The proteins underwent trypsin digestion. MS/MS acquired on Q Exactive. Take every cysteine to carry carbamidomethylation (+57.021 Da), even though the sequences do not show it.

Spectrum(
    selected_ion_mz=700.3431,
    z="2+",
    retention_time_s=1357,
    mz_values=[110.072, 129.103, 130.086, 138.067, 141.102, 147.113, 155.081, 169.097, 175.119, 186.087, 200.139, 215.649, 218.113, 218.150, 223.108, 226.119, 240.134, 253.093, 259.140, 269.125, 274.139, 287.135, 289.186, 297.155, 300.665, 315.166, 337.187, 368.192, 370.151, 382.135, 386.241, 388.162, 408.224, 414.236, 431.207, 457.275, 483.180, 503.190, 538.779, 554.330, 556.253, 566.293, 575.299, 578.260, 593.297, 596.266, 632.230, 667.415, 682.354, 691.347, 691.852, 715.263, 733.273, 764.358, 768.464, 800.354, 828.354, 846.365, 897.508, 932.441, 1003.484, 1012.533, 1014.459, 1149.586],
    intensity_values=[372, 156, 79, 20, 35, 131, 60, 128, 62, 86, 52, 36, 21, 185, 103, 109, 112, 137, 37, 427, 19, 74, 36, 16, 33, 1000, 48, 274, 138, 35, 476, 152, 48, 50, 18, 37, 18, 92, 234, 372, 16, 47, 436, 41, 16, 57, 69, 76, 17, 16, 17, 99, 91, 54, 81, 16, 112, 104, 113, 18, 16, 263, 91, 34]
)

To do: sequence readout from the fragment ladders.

Precursor m/z 700.3431 at 2+ works out to 1398.672 Da neutral mass.

y series, read from the C-terminus, beginning at water plus a proton (19.018):
y1 147.113: +128.095 = K
y2 218.150: +71.037 = A
y3 289.186: +71.036 = A
y4 386.241: +97.055 = P
y5 457.275: +71.034 = A
y6 554.330: +97.055 = P
y7 667.415: +113.085 = L/I
y8 768.464: +101.049 = T
y9 897.508: +129.044 = E
y10 1012.533: +115.025 = D
y11 1149.586: +137.053 = H
Whole peptide (MH+) minus the last y ion: 250.09 = possibly S + Y (order not shown)

b ladder as read from the N-terminus, with a proton (1.007) as the base:
b ion 388.162: +387.155 = a stretch that the mass alone does not identify
b ion 503.190: +115.028 = D
b ion 632.230: +129.040 = E
b ion 733.273: +101.043 = T
b ion 846.365: +113.092 = L/I
b ion 1014.459: +168.094 = possibly A + P (order not shown)

Partial sequence: (250.09 Da)HDETLPAPAAK. Mass does not tell L from I, so L stands for either.

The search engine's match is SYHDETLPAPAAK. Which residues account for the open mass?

250.09: SY, 250.095 by calculation
Whole peptide: calculated 1398.678 Da, measured 1398.672.

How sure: very strong, 99%
Fragment ions: 386.241 [y4]; 575.299 [y11(2+)]; 110.072 [Imm-H]; 554.330 [y6]; 1012.533 [y10]; 218.150 [y2]; 129.103 [y1-H2O]; 388.162 [b3]; 370.151 [b3-H2O]; 253.093 [internal HD]; 147.113 [y1]; 169.097 [internal PA]; 897.508 [y9]; 240.134 [internal APA]; 828.354 [b7-H2O]; 846.365 [b7]; 223.108 [a2]; 715.263 [b6-H2O]; 503.190 [b4]; 733.273 [b6]; 1014.459 [b9]; 768.464 [y8]; 130.086 [y1-NH3]; 667.415 [y7]; 632.230 [b5]; 200.139 [y2-H2O]; 408.224 [internal PAPAA]; 337.187 [internal PAPA]; 566.293 [y11-H2O(2+)]; 457.275 [y5]; 289.186 [y3]; 141.102 [internal PA-CO]; 382.135 [internal HDE]; 1149.586 [y11]; 483.180 [internal HDET]; 691.852 [precursor-H2O(2+) iso1]; 691.347 [precursor-H2O(2+)]; 556.253 [b10(2+)]